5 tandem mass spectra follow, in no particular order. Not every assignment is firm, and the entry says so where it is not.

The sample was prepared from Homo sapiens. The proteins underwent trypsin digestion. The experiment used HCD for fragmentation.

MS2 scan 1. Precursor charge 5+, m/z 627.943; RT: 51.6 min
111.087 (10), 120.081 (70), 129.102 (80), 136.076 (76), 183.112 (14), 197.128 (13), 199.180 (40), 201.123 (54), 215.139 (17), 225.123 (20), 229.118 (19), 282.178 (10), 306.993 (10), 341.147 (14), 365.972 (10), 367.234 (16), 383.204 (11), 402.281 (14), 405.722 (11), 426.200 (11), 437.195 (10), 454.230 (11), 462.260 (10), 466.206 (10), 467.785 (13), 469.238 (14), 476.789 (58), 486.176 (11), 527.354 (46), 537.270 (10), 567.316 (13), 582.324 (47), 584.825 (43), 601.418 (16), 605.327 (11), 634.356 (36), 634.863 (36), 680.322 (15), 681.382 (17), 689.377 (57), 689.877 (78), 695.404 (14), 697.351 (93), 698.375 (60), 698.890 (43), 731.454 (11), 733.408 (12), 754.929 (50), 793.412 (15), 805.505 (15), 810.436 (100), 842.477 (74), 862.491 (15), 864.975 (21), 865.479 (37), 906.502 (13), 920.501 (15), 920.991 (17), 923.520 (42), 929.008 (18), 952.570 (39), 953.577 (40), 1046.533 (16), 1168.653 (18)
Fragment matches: 402.281 (y3+ +RVK) | 601.418 (y5+ +AK) | 805.505 (y7+ +GF) | 952.570 (y8+ +F) | 476.789 (y8++) | 1168.653 (y10+ +TD) | 584.825 (y10++) | 634.356 (y11++ +V) | 754.929 (y13++ +LQ) | 864.975 (y15++ +GY) | 929.008 (y16++ +Q) | 582.324 (y25^5) | 229.118 (b2+ +DL) | 697.351 (b6+) | 810.436 (b7+ +L) | 405.722 (b7++) | 923.520 (b8+ +L) | 462.260 (b8++) | 129.102 (y1-H2O+) | 731.454 (y6-NH3+) | 689.377 (y12-H2O++) | 689.877 (y12-NH3++) | 920.501 (y16-NH3++) | 680.322 (b6-NH3+) | 793.412 (b7-NH3+) | 906.502 (b8-NH3+) | 567.316 (b10-H2O++) | 201.123 (a2+) | 341.147 (internal-PEN) | 454.230 (internal-PENL) | 469.238 (internal-KPEN) | 120.081 (immonium F) | 136.076 (immonium Y) | 634.863 (y11++ 13C) | 865.479 (y15++ 13C) | 953.577 (y8+ 13C)
Assignment: DLKPENLLIDQQGYLQVTDFGFAKRVK, 50%; DLKPENLLIDQQGYIQVTDFGFAKRVK, 50%
The I/L forms fit the peaks equally well.

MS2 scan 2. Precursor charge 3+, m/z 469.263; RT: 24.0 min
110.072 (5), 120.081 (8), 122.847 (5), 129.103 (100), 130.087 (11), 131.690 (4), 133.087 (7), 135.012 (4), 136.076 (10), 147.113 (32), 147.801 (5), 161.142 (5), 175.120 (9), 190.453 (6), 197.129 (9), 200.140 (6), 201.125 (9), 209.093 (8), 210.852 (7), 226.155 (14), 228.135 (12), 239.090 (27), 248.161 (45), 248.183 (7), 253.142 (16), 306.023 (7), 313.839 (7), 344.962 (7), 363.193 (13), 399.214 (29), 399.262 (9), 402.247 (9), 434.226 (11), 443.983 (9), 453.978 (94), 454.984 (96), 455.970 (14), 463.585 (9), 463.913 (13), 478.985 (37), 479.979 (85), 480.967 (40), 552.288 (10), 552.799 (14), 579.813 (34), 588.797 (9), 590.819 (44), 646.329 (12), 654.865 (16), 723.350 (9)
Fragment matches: 147.113 (y1+ +K) | 248.161 (y2+ +T) | 434.226 (y4+ +GE) | 363.193 (y6++ +YK) | 590.819 (y10++) | 654.865 (y11++ +K) | 226.155 (b2+ +PK) | 579.813 (b10++) | 129.103 (y1-H2O+) | 130.087 (y1-NH3+) | 463.585 (parent-NH3+++) | 136.076 (immonium Y)
Assignment: PKVQVEYKGETK, 99%
Modified residues: none; Cleavages seen: 6 of 11; Residues the ladder does not order: V3-E6, Y7-K8, G9-E10

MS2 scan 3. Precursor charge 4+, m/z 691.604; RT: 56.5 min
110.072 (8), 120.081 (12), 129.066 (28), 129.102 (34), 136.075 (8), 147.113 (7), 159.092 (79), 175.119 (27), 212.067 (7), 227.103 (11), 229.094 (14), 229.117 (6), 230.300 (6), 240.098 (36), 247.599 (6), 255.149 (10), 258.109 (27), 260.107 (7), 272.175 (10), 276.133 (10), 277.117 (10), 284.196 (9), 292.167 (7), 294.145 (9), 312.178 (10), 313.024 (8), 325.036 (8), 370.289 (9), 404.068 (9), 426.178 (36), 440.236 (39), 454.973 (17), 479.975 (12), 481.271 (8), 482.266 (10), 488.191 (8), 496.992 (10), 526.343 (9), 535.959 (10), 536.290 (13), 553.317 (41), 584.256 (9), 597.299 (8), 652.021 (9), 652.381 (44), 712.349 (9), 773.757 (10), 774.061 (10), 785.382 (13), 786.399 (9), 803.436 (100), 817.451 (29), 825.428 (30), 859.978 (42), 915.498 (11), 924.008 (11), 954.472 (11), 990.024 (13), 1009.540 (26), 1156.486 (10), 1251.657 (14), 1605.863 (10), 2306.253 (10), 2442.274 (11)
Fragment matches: 175.119 (y1+ +R) | 312.178 (y2+ +H) | 440.236 (y3+ +Q) | 553.317 (y4+ +I) | 652.381 (y5+ +V) | 1009.540 (y8+ +DLE) | 1251.657 (y10+ +LE) | 1605.863 (y13+ +PEK) | 803.436 (y13++) | 535.959 (y13+++) | 859.978 (y14++ +I) | 924.008 (y15++ +Q) | 258.109 (b2+ +EQ) | 536.290 (y4-NH3+) | 915.498 (y15-NH3++) | 240.098 (b2-H2O+) | 426.178 (b3-H2O+) | 227.103 (internal-PE) | 229.094 (internal-NN) | 229.117 (internal-DL) | 260.107 (internal-MQ) | 488.191 (internal-NNMQ) | 712.349 (internal-PEKLED) | 110.072 (immonium H) | 159.092 (immonium W)
Assignment: EQWLNNMQIPEKLEDLEVIQHR selected as M+1, 90%
Modified residues: none; Cleavages seen: 11 of 21; Residues the ladder does not order: E1-Q2, W3-M7, P10-K12, L13-E14, D15-E17

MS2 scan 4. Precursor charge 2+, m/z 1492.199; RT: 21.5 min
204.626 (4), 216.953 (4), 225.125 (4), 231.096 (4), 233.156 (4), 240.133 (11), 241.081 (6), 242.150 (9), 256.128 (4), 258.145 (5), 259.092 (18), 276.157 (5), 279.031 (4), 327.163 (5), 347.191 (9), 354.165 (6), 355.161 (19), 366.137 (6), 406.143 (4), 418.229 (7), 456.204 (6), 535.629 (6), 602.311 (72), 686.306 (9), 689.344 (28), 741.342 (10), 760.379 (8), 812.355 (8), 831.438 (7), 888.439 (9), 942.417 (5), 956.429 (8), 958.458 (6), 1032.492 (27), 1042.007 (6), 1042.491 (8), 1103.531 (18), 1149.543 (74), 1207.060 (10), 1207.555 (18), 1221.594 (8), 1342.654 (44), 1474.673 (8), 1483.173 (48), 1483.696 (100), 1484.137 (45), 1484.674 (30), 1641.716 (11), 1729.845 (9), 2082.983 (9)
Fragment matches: 276.157 (y2+ +EK) | 347.191 (y3+ +A) | 418.229 (y4+ +A) | 602.311 (y6+ +PS) | 689.344 (y7+ +S) | 760.379 (y8+ +A) | 888.439 (y10+ +GA) | 1032.492 (y12+ +GS) | 1103.531 (y13+ +A) | 1342.654 (y16+ +PAA) | 2082.983 (y23+) | 1042.007 (y23++) | 1149.543 (y26++ +GSA) | 1207.060 (y27++ +N[+0.9840]) | 259.092 (b2+ +EE) | 1641.716 (b16+) | 258.145 (y2-H2O+) | 241.081 (b2-H2O+) | 354.165 (b3-H2O+) | 231.096 (a2+) | 1483.173 (parent-H2O++) | 240.133 (internal-APA) | 242.150 (internal-LQ) | 256.128 (internal-SAP) | 327.163 (internal-SAPA) | 355.161 (internal-PAAD) | 1207.555 (y27++ 13C)
Assignment: EELQAN[+0.9840]GSAPAADKEEPAAAGSGAASPSAAEK, 90%
Modified residues: deamidation on N6; Cleavages seen: 14 of 31; Residues the ladder does not order: L3-A5, G7-A9, P10-E16, P17-A19, G21-S22, G23-A24, P27-S28, E31-K32

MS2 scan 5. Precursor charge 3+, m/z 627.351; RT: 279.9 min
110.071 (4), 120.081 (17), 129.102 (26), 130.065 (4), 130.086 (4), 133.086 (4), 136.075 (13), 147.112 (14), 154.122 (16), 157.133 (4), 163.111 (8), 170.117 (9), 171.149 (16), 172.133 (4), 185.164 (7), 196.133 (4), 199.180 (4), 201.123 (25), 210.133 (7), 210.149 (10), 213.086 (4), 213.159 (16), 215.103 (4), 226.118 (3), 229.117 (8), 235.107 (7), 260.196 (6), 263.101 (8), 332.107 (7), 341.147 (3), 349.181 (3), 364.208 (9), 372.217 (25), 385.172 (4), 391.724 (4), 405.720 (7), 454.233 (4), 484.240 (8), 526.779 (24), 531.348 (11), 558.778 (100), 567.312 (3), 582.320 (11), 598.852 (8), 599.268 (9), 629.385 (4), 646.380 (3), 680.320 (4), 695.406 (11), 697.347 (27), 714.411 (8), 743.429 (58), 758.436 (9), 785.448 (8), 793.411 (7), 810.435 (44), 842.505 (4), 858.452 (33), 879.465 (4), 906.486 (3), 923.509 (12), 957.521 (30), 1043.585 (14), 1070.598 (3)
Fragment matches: 147.112 (y1+ +K) | 260.196 (y2+ +L) | 531.348 (y5+ +TAV) | 646.380 (y6+ +D) | 743.429 (y7+ +P) | 372.217 (y7++) | 858.452 (y8+ +D) | 957.521 (y9+ +V) | 1070.598 (y10+ +L) | 229.117 (b2+ +DI) | 582.320 (b5+ +KPQ) | 697.347 (b6+ +N[+0.9840]) | 349.181 (b6++) | 810.435 (b7+ +L) | 405.720 (b7++) | 923.509 (b8+ +L) | 129.102 (y1-H2O+) | 130.086 (y1-NH3+) | 680.320 (b6-NH3+) | 793.411 (b7-NH3+) | 906.486 (b8-NH3+) | 201.123 (a2+) | 185.164 (internal-LV-CO) | 213.086 (internal-DP) | 213.159 (internal-LV) | 215.103 (internal-VD) | 226.118 (internal-PQ) | 341.147 (internal-PQN[+0.9840]) | 385.172 (internal-PDTA) | 484.240 (internal-PDTAV) | 567.312 (internal-PQN[+0.9840]LL)
Assignment: DIKPQN[+0.9840]LLVDPDTAVLK, 90%; DIKPQ[+0.9840]NLLVDPDTAVLK, 10%
The site of the modification is ambiguous.
Modified residues: deamidation on N6; Cleavages seen: 11 of 16; Residues the ladder does not order: D1-I2, K3-Q5, T13-V15